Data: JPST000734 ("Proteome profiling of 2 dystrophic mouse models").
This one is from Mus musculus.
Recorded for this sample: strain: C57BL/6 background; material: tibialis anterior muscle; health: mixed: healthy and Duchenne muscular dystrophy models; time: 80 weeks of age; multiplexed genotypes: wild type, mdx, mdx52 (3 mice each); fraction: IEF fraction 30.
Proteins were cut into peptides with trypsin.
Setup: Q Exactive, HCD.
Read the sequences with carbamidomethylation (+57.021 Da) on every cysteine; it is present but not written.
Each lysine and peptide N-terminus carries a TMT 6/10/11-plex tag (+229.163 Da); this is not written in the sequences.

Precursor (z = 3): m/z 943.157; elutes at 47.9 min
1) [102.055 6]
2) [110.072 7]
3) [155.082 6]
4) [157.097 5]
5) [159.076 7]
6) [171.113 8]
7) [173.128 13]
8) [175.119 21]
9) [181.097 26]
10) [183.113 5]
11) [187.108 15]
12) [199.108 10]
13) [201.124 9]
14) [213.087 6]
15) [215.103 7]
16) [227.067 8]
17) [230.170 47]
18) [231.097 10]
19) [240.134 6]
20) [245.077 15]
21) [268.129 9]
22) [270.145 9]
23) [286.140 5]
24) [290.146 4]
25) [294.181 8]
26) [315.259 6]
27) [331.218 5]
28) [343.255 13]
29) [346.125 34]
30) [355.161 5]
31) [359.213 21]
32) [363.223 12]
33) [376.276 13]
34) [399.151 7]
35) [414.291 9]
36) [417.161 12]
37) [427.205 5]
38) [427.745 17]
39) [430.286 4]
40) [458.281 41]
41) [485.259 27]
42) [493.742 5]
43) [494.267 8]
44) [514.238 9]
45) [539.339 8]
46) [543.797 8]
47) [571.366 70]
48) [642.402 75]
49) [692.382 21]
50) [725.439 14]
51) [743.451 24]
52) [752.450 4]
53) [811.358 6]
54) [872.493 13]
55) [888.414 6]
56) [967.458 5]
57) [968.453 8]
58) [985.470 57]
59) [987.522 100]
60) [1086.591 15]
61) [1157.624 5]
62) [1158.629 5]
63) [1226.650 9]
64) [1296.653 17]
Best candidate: EVIATEDVASLSSPTLPSSSLSHDR - confident, 99%
Modifications: only the fixed ones | Matched intensity: 78% | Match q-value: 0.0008 | Protein: LIM domain only 7 (Lmo7, A0AAQ4VMW3) | Protein positions: 970-994 | Species: Mus musculus
Annotation: y(1) (175.12) | y(2) (290.15) | y(3) (427.21) | y(4) (514.24) | y(8) (888.41) | y(9) (985.47) | y(12) (1296.65) | b(1) (359.21) | b(2) (458.28) | b(3) (571.37) | b(4) (642.40) | b(5) (743.45) | b(6) (872.49) | b(7) (987.52) | b(8) (1086.59) | b(9) (1157.62) | y(9)-H2O (967.46) | b(5)-H2O (725.44) | b(10)-H2O (1226.65) | a(1) (331.22) | a(2) (430.29) | internal AS (159.08) | internal VA (171.11) | internal SL-CO (173.13) | internal PT-H2O (181.10) | internal SL-H2O (183.11) | internal DV-CO (187.11) | internal PT (199.11) | internal SL (201.12) | internal TE-H2O (213.09) | internal DV (215.10) | internal ED-H2O (227.07) | internal TE (231.10) | internal ED (245.08) | internal DVA (286.14) | internal TED (346.13) | internal ATED (417.16) | immonium E (102.06) | immonium H (110.07) | whole tag (230.17) | b(9) isotope (1158.63)